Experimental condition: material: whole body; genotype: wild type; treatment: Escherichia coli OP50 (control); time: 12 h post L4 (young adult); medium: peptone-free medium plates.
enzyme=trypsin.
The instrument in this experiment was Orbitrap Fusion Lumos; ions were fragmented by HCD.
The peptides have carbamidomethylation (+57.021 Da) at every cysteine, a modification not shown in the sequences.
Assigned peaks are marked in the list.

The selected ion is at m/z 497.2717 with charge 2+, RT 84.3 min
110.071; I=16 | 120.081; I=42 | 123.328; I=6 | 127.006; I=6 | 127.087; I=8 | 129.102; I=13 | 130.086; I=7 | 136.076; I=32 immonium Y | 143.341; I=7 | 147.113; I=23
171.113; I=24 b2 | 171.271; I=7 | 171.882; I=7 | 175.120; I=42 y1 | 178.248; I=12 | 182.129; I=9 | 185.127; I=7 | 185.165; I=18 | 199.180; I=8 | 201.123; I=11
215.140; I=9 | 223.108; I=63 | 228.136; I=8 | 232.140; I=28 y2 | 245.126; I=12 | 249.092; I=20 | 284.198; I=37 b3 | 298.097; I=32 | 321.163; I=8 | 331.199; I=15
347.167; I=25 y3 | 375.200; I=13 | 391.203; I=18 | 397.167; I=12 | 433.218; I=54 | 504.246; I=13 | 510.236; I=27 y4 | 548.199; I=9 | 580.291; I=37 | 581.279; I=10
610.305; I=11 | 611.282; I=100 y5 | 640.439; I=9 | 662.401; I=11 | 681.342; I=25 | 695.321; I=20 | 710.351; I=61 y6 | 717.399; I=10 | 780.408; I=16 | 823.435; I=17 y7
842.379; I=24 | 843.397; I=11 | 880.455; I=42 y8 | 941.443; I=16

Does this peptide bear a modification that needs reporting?
Yes. On the peptide: deamidation on N7.

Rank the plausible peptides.
LGLVTYN[Deamidated]GR - 99%